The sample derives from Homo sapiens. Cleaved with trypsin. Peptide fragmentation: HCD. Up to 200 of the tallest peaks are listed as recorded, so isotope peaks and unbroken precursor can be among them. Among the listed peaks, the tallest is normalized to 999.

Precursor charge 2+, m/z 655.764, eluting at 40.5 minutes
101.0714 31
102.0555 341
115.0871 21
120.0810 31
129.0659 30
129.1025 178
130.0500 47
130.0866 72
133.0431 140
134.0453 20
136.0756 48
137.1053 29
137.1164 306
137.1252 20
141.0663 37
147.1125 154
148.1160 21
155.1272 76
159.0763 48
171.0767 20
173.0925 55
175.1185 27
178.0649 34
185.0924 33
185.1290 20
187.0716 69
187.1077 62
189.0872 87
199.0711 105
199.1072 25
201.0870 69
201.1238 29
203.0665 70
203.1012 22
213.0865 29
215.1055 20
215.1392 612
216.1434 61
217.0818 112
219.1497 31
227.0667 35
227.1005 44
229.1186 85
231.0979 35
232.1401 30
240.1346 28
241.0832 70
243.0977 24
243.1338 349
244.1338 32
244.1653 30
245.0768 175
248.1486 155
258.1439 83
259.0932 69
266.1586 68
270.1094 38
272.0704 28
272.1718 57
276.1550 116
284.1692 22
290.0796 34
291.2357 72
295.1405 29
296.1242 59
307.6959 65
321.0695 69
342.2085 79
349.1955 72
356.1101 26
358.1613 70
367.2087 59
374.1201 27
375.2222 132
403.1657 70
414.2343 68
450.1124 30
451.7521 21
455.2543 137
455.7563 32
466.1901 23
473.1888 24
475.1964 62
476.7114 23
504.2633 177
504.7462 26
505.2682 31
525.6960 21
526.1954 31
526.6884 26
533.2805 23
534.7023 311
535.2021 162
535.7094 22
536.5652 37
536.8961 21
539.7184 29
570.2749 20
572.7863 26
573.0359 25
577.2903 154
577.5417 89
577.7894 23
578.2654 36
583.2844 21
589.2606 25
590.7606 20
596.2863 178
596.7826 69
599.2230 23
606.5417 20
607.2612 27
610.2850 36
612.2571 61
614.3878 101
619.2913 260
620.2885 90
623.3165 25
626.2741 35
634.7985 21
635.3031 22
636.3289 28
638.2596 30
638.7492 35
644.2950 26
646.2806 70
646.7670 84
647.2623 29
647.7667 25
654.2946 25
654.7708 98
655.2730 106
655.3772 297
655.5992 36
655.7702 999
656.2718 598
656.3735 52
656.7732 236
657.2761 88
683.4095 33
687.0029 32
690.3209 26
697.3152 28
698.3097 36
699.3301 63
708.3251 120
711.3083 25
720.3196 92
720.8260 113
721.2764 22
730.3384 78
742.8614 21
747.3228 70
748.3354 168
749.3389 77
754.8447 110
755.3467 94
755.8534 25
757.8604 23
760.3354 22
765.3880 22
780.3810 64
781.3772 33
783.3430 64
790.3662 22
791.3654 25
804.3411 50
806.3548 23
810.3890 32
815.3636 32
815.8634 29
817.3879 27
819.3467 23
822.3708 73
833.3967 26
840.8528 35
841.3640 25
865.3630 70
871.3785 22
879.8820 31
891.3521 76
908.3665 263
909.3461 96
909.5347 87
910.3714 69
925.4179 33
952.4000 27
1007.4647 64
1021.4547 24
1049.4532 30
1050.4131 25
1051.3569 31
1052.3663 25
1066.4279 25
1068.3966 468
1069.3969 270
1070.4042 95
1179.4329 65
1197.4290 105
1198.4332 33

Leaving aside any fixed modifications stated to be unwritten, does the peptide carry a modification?
Yes, it bears carbamidomethylation on C3, carbamidomethylation on C4 and deamidation on N6.

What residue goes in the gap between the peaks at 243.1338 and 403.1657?
The match is cysteine (C) with carbamidomethylation: gap 160.0319, residue mass 160.0306.

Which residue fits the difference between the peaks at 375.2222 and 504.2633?
With a residue mass of 129.0426, glutamate (E) matches the gap of 129.0411.

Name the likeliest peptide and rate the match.
LEC[+57.0215]C[+57.0215]EN[+0.9840]EVEK [99%]

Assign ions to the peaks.
102.0555: E immonium, 129.1025: y1-H2O, 130.0866: y1-NH3, 133.0431: C(cam) immonium, 134.0453: C(cam) immonium iso1, 147.1125: y1, 148.1160: y1 iso1, 215.1392: a2, 216.1434: a2 iso1, 243.1338: b2, 258.1439: y2-H2O, 276.1550: y2, 356.1101: int(EN[+0.9840]E-H2O), 358.1613: int(EVE), 374.1201: int(EN[+0.9840]E), 375.2222: y3, 403.1657: b3, 450.1124: int(EC[+57.0215]C[+57.0215]), 473.1888: int(EN[+0.9840]EV), 504.2633: y4, 505.2682: y4 iso1, 525.6960: y8-H2O^2, 534.7023: y8^2, 535.2021: y8^2 iso1, 599.2230: y9^2, 619.2913: y5, 748.3354: y6, 749.3389: y6 iso1, 908.3665: y7, 1068.3966: y8, 1069.3969: y8 iso1, 1070.4042: y8 iso2, 1179.4329: y9-H2O, 1197.4290: y9, 1198.4332: y9 iso1

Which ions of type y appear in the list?
y1, y2, y3, y4, y5, y6, y7, y8 and y9.